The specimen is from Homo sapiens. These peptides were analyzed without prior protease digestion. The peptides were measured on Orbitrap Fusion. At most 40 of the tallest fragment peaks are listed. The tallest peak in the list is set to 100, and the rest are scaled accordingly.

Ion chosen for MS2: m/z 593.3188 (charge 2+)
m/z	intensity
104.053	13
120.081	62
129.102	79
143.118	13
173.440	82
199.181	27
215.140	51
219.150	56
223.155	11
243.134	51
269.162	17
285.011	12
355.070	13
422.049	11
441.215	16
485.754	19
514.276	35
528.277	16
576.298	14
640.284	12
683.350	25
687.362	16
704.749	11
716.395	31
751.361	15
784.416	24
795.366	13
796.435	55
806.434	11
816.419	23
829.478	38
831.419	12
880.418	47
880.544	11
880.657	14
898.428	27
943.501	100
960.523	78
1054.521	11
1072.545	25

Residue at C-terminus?
Leucine or isoleucine, written L/I.

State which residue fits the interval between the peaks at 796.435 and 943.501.
A difference of 147.066 is observed; it matches phenylalanine (F), residue mass 147.068.

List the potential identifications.
  LEFLEREHI [almost certain, 99%]

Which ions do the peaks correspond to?
943.501 y7, 120.081 F immonium, 796.435 y6, 243.134 b2, 215.140 a2, 1072.545 y8, 683.350 y5, 269.162 y2, 528.277 internal-LERE

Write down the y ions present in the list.
y2, y5, y6, y7 and y8.

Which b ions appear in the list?
b2.